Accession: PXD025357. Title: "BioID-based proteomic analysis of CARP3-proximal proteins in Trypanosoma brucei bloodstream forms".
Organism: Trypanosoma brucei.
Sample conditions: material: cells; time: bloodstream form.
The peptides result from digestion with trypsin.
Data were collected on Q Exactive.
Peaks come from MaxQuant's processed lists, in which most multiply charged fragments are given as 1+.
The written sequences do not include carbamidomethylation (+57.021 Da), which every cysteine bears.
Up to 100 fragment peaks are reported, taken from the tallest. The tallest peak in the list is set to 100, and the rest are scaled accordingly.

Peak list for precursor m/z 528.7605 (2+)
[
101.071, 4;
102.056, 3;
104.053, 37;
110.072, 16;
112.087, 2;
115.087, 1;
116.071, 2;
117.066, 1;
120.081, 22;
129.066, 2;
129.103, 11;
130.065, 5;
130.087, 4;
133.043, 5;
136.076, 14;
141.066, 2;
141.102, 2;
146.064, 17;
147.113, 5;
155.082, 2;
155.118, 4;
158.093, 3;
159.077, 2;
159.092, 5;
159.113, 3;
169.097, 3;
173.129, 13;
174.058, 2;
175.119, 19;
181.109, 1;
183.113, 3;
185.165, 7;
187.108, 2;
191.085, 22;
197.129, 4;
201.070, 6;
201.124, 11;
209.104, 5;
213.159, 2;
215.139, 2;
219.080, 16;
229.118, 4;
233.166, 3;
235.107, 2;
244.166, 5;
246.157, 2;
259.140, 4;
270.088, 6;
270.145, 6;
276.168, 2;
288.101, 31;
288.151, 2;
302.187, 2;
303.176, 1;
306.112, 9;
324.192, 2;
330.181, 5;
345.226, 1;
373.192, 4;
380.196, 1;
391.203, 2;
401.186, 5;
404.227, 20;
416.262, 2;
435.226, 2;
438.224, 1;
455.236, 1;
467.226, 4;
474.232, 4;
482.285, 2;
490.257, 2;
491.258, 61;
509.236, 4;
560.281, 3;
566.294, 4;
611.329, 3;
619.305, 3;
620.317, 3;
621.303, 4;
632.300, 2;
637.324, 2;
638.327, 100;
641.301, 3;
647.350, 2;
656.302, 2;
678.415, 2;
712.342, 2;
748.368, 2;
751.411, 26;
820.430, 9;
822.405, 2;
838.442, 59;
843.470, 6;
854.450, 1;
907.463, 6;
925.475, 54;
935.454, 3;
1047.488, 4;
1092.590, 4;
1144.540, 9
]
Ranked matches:
1. MSSLFSGATR	99%
Theoretical neutral mass: 1055.5070 Da; Mass error: -0.5 ppm; Bonds covered: 8 of 9; Protein match: GRAM domain-containing protein (Tb09.160.5200, Q38EN1); Location: 75-84; Taxon: Trypanosoma brucei; Neutral mass: 1055.506 Da; Residues whose order the peaks leave open: G7-A8
Peak identities: y6 638.327, y5 491.258, y8 838.442, y9 925.475, immonium M 104.053, b3-H2O 288.101, y7 751.411, immonium F 120.081, a2 191.085, y4 404.227, y1 175.119, b2 219.080, int SL-CO 173.129, int SL 201.124, b3 306.112, y8-H2O 820.430, y9-H2O 907.463, b2-H2O 201.070, y3-NH3 330.181, b4-H2O 401.186, int GA-CO 101.071, y2-NH3 259.140, y5-NH3 474.232, y6-NH3 621.303, y1-NH3 158.093, int SL-H2O 183.113, y6-H2O 620.317, y2 276.168, immonium R-NH3 112.087, int FS 235.107, int SSLF 435.226, int GA 129.066